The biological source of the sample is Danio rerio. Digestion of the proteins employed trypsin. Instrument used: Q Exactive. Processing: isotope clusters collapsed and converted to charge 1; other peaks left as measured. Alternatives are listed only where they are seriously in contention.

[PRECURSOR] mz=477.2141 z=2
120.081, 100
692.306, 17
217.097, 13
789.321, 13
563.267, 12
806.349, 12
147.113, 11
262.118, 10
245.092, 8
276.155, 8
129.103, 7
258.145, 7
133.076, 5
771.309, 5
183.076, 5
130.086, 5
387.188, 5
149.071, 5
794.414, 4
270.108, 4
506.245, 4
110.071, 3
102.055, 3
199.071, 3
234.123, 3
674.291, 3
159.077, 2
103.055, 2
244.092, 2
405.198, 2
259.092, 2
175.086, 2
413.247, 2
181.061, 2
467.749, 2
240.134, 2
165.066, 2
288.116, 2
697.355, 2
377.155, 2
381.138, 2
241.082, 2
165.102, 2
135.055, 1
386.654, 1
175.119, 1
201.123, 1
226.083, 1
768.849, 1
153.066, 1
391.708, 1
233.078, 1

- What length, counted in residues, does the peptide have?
  It contains 8 residues.

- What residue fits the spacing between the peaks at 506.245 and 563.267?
  It works out to 57.022, which fits glycine (G) (residue mass 57.021).

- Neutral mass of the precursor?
  952.414 Da, i.e. (m/z − 1.00728) × 2.

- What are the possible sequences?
  FNEGTEEK (confident)

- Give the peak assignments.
  147.11  y1
276.16  y2
405.20  y3
506.25  y4
563.27  y5
692.31  y6
806.35  y7
262.12  b2
129.10  y1-H2O
130.09  y1-NH3
258.15  y2-H2O
387.19  y3-H2O
789.32  y7-NH3
245.09  b2-NH3
234.12  a2
159.08  int(GT)
226.08  int(NE-H2O)
241.08  int(EE-H2O)
244.09  int(NE)
259.09  int(EE)
270.11  int(EGT-H2O)
288.12  int(EGT)
102.06  imm(E)
120.08  imm(F)